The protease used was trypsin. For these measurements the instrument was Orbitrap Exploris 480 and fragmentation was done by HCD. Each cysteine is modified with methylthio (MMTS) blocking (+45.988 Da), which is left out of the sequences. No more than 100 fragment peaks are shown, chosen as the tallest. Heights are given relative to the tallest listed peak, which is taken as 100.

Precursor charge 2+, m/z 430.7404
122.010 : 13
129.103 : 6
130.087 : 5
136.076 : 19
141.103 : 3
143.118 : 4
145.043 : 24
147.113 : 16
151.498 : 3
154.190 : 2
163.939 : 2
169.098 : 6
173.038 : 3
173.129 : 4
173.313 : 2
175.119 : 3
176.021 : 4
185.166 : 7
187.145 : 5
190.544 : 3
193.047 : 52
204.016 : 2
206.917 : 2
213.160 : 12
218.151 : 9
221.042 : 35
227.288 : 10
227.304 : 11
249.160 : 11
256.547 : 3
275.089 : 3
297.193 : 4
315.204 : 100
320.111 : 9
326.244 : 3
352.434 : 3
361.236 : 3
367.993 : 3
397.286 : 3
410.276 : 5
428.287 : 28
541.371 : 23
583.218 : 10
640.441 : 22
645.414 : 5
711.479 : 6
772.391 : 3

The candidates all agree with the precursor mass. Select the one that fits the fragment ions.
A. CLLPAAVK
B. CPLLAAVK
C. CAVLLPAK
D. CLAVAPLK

Selected: C, CAVLLPAK. b and y ions that find a matching peak: 2 for A, 2 for B, 9 for C and 3 for D.

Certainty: 99%
Fragment ions:
a1 122.010
y1-H2O 129.103
y1-NH3 130.087
internal PA-CO 141.103
y1 147.113
internal PA 169.098
internal VL-CO 185.166
a2 193.047
internal VL 213.160
y2 218.151
b2 221.042
y3-H2O 297.193
y3 315.204
b3 320.111
internal VLL 326.244
internal AVLL 397.286
y4-H2O 410.276
y4 428.287
y5 541.371
y6 640.441
y7 711.479